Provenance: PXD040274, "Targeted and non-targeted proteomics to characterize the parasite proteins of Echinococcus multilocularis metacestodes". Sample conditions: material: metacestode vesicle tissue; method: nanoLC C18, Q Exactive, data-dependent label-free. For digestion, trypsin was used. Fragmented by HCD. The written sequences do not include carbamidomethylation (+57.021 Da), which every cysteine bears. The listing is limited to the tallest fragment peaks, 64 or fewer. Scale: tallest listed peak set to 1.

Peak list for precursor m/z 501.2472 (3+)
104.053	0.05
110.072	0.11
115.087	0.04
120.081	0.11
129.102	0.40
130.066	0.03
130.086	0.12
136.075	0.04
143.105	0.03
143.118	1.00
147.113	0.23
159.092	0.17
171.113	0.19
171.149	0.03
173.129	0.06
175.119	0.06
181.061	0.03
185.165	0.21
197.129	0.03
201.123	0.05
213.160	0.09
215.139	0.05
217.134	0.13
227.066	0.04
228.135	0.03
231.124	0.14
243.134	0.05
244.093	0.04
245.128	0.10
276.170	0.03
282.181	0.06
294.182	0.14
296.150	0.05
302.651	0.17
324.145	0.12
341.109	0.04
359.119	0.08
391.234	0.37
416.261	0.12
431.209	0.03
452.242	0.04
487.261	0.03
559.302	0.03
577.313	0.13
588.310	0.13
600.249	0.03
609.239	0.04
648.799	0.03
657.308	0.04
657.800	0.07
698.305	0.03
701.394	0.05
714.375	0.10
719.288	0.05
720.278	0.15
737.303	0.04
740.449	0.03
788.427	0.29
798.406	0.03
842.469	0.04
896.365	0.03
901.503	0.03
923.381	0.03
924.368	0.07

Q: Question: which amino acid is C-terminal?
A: Lysine, K.

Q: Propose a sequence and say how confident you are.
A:
1) AVQDDMKHWPFK	99%

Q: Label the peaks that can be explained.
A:
ion	m/z
M immonium	104.053
H immonium	110.072
F immonium	120.081
y1-18	129.102
y1-17	130.086
a2	143.118
y1	147.113
W immonium	159.092
b2	171.113
internal PF-28	217.134
internal VQ	228.135
internal QD	244.093
internal PF	245.128
y2-18	276.170
y2	294.182
internal HW-28	296.150
internal HW	324.145
internal QDD	359.119
y3	391.234
internal WPF	431.209
internal KHW	452.242
y7^2+	487.261
y4-18	559.302
y4	577.313
y10-18^2+	657.308
y10-17^2+	657.800
y5	714.375
y6	842.469
Probable second peptide in the scan: VLSIGDGIAR (2+, m/z 500.79): y1 175.119, b2 213.160, y4 416.261, y6 588.310, y7 701.394, y8 788.427